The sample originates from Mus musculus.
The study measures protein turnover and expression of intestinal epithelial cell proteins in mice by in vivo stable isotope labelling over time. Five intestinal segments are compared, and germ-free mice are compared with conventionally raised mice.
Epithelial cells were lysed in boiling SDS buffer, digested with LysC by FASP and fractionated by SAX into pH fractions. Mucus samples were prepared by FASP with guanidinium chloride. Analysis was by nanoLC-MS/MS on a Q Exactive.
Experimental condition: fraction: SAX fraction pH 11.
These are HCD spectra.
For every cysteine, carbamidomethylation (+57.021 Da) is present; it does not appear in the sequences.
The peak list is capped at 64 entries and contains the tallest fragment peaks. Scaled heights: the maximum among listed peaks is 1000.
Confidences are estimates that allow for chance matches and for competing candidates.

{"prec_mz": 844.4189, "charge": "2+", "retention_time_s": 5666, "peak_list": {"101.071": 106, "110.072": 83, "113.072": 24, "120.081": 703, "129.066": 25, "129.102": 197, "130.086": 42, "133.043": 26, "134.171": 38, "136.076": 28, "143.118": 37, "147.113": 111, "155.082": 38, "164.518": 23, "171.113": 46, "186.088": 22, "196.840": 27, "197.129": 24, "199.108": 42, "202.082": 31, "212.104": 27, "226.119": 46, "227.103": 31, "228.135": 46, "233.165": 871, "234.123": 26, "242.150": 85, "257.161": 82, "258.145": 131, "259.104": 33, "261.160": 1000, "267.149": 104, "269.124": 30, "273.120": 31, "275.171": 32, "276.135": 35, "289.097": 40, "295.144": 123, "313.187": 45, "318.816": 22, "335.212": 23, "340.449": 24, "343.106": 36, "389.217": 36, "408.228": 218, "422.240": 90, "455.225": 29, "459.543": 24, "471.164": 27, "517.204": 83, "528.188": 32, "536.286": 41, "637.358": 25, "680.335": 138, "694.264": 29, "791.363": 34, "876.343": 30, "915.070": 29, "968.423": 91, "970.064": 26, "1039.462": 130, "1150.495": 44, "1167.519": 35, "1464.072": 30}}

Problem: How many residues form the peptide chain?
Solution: It has 14 residues.

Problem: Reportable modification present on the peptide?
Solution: No modifications to list.

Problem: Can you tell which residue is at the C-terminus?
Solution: K, lysine.

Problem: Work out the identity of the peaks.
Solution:
| m/z | ion |
|---|---|
| 147.113 | y1 |
| 275.171 | y2 |
| 422.240 | y3 |
| 536.286 | y4 |
| 680.335 | y6 |
| 968.423 | y8 |
| 1039.462 | y9 |
| 1167.519 | y10 |
| 261.160 | b2 |
| 408.228 | b3 |
| 129.102 | y1-H2O |
| 130.086 | y1-NH3 |
| 257.161 | y2-H2O |
| 258.145 | y2-NH3 |
| 791.363 | y7-NH3 |
| 1150.495 | y10-NH3 |
| 233.165 | a2 |
| 186.088 | int. QG |
| 202.082 | int. SN |
| 242.150 | int. IQ |
| 259.104 | int. GSN |
| 267.149 | int. FF-CO |
| 273.120 | int. QGS |
| 276.135 | int. FQ |
| 289.097 | int. CQ |
| 295.144 | int. FF |
| 313.187 | int. IQA |
| 389.217 | int. FIQ |
| 101.071 | imm. Q |
| 120.081 | imm. F |
| 133.043 | imm. C(cam) |

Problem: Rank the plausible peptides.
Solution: IFFIQACQGSNFQK (99%)